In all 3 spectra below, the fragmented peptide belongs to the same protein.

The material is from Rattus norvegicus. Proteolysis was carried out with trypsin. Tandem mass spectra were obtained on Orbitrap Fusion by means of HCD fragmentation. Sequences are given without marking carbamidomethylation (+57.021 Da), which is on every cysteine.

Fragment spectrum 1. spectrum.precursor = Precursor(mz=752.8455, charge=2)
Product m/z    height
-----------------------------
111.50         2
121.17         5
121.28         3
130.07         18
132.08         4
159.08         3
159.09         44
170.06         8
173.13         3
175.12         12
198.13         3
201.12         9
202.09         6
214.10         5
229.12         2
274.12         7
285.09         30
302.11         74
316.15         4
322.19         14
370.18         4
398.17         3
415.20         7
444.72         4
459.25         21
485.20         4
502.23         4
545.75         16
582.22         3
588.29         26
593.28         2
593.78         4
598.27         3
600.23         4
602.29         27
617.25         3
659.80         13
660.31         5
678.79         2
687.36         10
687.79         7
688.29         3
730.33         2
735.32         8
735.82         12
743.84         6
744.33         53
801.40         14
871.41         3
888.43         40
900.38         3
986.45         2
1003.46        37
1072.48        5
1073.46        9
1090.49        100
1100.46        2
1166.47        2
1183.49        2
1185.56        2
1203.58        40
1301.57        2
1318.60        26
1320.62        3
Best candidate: WDISDSNVEHFR
Estimated confidence: 0.99
Other possibilities: none
Fragment matches: 175.12 is y1+, 322.19 is y2+, 459.25 is y3+, 588.29 is y4+, 687.36 is y5+, 801.40 is y6+, 888.43 is y7+, 444.72 is y7++, 1003.46 is y8+, 1090.49 is y9+, 545.75 is y9++, 1203.58 is y10+, 602.29 is y10++, 1318.60 is y11+, 659.80 is y11++, 302.11 is b2+, 415.20 is b3+, 502.23 is b4+, 617.25 is b5+, 1183.49 is b10+, 871.41 is y7-NH3+, 1072.48 is y9-H2O+, 1073.46 is y9-NH3+, 1185.56 is y10-H2O+, 593.28 is y10-H2O++, 593.78 is y10-NH3++, 1301.57 is y11-NH3+, 900.38 is b8-NH3+, 1166.47 is b10-NH3+, 274.12 is a2+, 743.84 is p-H2O++, 744.33 is p-NH3++, 173.13 is int. IS-CO, 201.12 is int. IS, 229.12 is int. DI, 316.15 is int. DIS, 159.09 is imm(W)

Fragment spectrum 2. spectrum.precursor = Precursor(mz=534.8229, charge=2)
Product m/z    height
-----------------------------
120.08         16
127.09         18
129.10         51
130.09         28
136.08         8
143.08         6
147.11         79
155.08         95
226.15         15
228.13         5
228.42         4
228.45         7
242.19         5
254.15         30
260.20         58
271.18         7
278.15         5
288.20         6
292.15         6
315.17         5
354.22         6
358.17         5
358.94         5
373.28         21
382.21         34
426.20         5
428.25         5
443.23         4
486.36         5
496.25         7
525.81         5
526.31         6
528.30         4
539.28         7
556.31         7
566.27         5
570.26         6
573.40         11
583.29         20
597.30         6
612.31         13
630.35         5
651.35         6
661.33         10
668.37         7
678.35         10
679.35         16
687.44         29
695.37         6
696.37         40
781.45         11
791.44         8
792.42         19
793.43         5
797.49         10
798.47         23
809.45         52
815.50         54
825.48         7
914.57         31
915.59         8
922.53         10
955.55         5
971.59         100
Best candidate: PGVQNSLLLK
Estimated confidence: 0.99
Other possibilities: none
Fragment matches: 147.11 is y1+, 260.20 is y2+, 373.28 is y3+, 486.36 is y4+, 573.40 is y5+, 687.44 is y6+, 815.50 is y7+, 914.57 is y8+, 971.59 is y9+, 155.08 is b2+, 254.15 is b3+, 382.21 is b4+, 496.25 is b5+, 583.29 is b6+, 696.37 is b7+, 809.45 is b8+, 922.53 is b9+, 129.10 is y1-H2O+, 130.09 is y1-NH3+, 242.19 is y2-H2O+, 797.49 is y7-H2O+, 798.47 is y7-NH3+, 678.35 is b7-H2O+, 679.35 is b7-NH3+, 791.44 is b8-H2O+, 792.42 is b8-NH3+, 127.09 is a2+, 226.15 is a3+, 354.22 is a4+, 668.37 is a7+, 525.81 is p-H2O++, 526.31 is p-NH3++, 228.13 is int. VQ, 315.17 is int. NSL, 428.25 is int. NSLL, 443.23 is int. QNSL

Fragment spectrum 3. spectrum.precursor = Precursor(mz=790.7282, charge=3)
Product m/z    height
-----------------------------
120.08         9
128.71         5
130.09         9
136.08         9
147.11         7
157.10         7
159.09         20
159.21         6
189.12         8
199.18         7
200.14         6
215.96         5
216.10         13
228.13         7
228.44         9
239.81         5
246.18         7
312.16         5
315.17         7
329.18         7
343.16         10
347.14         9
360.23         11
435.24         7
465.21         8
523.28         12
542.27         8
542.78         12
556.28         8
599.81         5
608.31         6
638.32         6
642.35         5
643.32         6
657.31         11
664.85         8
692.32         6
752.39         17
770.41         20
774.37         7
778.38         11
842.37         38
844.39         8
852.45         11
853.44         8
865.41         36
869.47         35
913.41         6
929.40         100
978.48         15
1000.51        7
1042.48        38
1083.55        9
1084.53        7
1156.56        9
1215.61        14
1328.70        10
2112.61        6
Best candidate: VGADVNTIVMTNLLSGM(ox)DYNVK
Estimated confidence: 0.99
Other possibilities: none
Fragment matches: 147.11 is y1+, 246.18 is y2+, 360.23 is y3+, 523.28 is y4+, 638.32 is y5+, 842.37 is y7+, 929.40 is y8+, 465.21 is y8++, 1042.48 is y9+, 157.10 is b2+, 228.13 is b3+, 343.16 is b4+, 556.28 is b6+, 657.31 is b7+, 770.41 is b8+, 869.47 is b9+, 1000.51 is b10+, 1215.61 is b12+, 1328.70 is b13+, 130.09 is y1-NH3+, 865.41 is y8-CH4SO+, 978.48 is y9-CH4SO+, 752.39 is b8-H2O+, 852.45 is b9-NH3+, 1083.55 is b11-H2O+, 1084.53 is b11-NH3+, 200.14 is a3+, 315.17 is a4+, 216.10 is int. NT, 329.18 is int. NTI, 347.14 is int. MTN, 136.08 is imm(Y)

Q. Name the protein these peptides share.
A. Collagen alpha-1(XIV) chain (Col14a1, A6HRH1).